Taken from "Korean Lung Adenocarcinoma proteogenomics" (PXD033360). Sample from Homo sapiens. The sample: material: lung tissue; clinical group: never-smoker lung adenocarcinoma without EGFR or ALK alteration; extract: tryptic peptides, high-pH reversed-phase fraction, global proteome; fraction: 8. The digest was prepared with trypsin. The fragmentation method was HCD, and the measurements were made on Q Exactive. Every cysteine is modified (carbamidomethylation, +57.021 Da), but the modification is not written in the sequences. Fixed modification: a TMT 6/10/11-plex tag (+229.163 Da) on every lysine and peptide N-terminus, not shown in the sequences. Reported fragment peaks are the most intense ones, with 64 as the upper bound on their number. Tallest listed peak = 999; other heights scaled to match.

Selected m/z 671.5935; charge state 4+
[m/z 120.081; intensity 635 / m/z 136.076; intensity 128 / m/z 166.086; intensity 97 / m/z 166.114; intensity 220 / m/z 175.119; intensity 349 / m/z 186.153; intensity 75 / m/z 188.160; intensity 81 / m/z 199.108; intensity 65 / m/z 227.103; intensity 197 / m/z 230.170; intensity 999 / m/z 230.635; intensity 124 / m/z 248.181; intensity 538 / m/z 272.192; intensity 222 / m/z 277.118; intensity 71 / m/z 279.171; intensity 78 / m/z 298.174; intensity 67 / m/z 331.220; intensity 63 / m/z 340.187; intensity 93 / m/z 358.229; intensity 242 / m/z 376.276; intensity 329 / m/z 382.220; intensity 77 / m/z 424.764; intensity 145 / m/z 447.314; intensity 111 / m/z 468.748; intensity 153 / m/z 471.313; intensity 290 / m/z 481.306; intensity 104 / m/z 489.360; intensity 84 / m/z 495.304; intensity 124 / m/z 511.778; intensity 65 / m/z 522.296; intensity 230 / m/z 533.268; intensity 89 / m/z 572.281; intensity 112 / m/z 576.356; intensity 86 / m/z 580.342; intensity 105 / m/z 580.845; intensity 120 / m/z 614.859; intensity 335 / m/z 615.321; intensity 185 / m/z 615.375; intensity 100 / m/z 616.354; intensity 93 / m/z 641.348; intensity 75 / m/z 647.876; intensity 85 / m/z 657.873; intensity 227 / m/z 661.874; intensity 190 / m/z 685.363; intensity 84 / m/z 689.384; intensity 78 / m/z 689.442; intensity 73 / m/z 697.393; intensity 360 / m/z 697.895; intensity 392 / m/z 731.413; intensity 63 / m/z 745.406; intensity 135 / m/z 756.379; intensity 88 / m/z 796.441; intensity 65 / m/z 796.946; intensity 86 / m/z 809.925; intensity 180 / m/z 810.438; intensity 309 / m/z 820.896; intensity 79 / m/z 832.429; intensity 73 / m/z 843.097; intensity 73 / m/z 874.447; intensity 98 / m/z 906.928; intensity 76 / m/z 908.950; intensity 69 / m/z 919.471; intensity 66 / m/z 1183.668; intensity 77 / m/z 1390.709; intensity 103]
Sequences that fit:
#1 QLPFRGDEGIFEESFIEERR, 90%
Mods: only the fixed ones
Molecular formula: C117[13C]4H184N31[15N]O37
Calculated mass: 2682.3605 Da
Precursor mass error: -5.8 ppm
Share of listed intensity explained: 42%
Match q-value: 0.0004
Source protein: Sorting nexin-12 (SNX12, Q9UMY4)
Species: Homo sapiens
Neutral mass: 2682.345 Da
Assignments: 120.081 -> imm. F, 166.114 -> y2(2+), 175.119 -> y1, 230.170 -> intact tag, 230.635 -> y3(2+), 331.220 -> y2, 358.229 -> b1, 468.748 -> y7(2+), 471.313 -> b2, 522.296 -> b7(2+), 533.268 -> y8(2+), 572.281 -> y4-NH3, 685.363 -> y5-NH3, 745.406 -> b11(2+), 756.379 -> y12(2+), 809.925 -> b12(2+), 820.896 -> y13(2+), 832.429 -> y6-NH3, 874.447 -> b13(2+), 906.928 -> y15(2+), 908.950 -> b14-H2O(2+), 919.471 -> y7-NH3